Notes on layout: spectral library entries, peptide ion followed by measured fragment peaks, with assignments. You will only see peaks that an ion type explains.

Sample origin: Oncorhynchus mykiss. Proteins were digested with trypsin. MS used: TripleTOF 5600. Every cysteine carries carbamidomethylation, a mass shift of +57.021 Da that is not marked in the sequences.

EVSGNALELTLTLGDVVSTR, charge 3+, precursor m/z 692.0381
201.125[0.366] (a(2))
229.117[0.103] (b(2))
272.126[0.060] (internal GDV)
363.195[0.087] (y(3))
462.266[0.245] (y(4))
540.243[0.310] (b(6)-H2O)
561.330[0.263] (y(5))
671.323[0.094] (b(7))
676.362[0.116] (y(6))
733.389[1.000] (y(7))
782.381[0.115] (b(8)-H2O)
846.462[0.382] (y(8))
871.467[0.058] (y(17)-NH3²⁺)
914.486[0.058] (y(18)-H2O²⁺)
947.519[0.423] (y(9))
1043.577[0.262] (y(10)-NH3)
1060.617[0.130] (y(10))
1109.576[0.043] (b(11)-H2O)
1161.658[0.059] (y(11))
Assignment confidence: firm, 99%

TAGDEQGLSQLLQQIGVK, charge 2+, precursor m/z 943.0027
244.093[0.122] (internal AGD)
245.076[0.124] (internal DE)
303.202[0.501] (y(3))
327.129[0.155] (b(4)-H2O)
416.284[0.198] (y(4))
442.266[0.124] (internal LSQL)
456.164[0.124] (b(5)-H2O)
474.184[0.216] (b(5))
544.346[0.153] (y(5))
584.226[0.155] (b(6)-H2O)
641.262[0.153] (b(7)-H2O)
659.265[0.155] (b(7))
672.412[0.401] (y(6))
785.482[0.467] (y(7))
898.582[0.337] (y(8))
934.005[0.124] (parent-H2O²⁺)
1009.593[0.124] (y(9)-NH3)
1113.650[1.000] (y(10))
1226.746[0.092] (y(11))
1283.778[0.674] (y(12))
1394.774[0.094] (y(13)-NH3)
1411.807[0.153] (y(13))
Assignment confidence: firm, 99%